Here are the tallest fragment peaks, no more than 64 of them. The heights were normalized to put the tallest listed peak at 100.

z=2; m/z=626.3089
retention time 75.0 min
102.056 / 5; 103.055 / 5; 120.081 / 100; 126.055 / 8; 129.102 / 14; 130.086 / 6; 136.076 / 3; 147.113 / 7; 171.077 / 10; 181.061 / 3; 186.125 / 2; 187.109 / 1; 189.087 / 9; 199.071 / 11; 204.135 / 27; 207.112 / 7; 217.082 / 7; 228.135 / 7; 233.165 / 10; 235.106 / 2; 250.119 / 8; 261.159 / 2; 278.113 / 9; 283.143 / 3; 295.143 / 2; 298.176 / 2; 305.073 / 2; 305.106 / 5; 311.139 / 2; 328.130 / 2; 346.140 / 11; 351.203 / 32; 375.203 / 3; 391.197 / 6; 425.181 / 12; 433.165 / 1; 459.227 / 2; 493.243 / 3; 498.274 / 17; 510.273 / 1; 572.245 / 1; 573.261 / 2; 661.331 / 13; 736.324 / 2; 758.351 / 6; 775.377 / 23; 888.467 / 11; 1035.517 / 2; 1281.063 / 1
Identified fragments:
ion	m/z
y1 +K	147.113
y2 +G	204.135
y3 +F	351.203
y4 +F	498.274
y5 +Y	661.331
y6 +N	775.377
y7 +L	888.467
y8 +F	1035.517
b2 +ES	217.082
y1-H2O	129.102
y1-NH3	130.086
y2-H2O	186.125
y2-NH3	187.109
y6-NH3	758.351
b2-H2O	199.071
b3-H2O	346.140
b4-H2O	459.227
b5-H2O	573.261
b6-H2O	736.324
a1	102.056
a2	189.087
internal SF-CO	207.112
internal LN	228.135
internal FL-CO	233.165
internal SF	235.106
internal NY-CO	250.119
internal FL	261.159
internal NY	278.113
internal YF-CO	283.143
internal FF	295.143
internal YF	311.139
internal FLN	375.203
internal LNY	391.197
internal NYF	425.181
immonium F	120.081
immonium Y	136.076
Interpretation: ESFLNYFFGK (confidence 99%)
Mods: none; Elemental formula: C62H82N12O16; Mass error: +4.8 ppm; Intensity explained: 90%; Backbone bonds with an ion: 8 of 9; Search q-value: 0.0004; Protein: dynamin GTPase (SMACR_08468, A0A8S8ZH50); Location: 627-636; Protein's organism: Sordaria macrospora; Neutral mass: 1250.603 Da

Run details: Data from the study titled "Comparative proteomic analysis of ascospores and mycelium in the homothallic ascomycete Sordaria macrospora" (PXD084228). In terms of species, the sample is from Sordaria macrospora. Experimental condition: genotype: wild type; medium: SWG medium. The proteins were cleaved with trypsin. Tandem mass spectra were obtained on Q Exactive HF by means of HCD fragmentation.